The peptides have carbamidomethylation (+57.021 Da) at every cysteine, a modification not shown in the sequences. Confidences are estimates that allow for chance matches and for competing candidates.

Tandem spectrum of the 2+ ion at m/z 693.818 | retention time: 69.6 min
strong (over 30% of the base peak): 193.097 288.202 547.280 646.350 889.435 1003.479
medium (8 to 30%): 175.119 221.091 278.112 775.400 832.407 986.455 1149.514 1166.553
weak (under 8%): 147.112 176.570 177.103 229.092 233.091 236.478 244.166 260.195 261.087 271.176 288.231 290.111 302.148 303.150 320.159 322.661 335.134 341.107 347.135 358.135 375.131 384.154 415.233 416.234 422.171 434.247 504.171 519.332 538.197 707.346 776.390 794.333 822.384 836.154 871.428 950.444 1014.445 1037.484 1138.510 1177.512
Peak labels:
ion	m/z
y1	175.119
a2	193.097
b2	221.091
internal NGG	229.092
y2-NH3	271.176
internal YN	278.112
y2	288.202
internal YNG	335.134
internal NGGE	358.135
b3	384.154
b5-NH3	538.197
y5	547.280
y6	646.350
y7	775.400
y8	832.407
y9-H2O	871.428
y9	889.435
y10-NH3	986.455
y10	1003.479
y11-NH3	1149.514
y11	1166.553
Best candidate: GYYNGGEVGSDIR
Conf.: 0.99
PTMs: none; Molecular formula: C59H87N17O22; Matched intensity: 83%; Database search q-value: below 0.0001; From protein: Adventurous gliding motility protein U (B9G79_14345, A0A1Z3NB59); Position in protein: 1047-1059; Measured neutral mass: 1385.621 Da; Order not shown by the fragments: G1-Y2, G9-D11

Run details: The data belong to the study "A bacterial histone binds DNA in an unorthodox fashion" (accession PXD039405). Sample details: organism: Bdellovibrio bacteriovorus; material: cells; extract: whole cell extract; method: Q Exactive, HCD, 120 min gradient. Enzyme used for proteolysis: trypsin. The fragmentation method was HCD.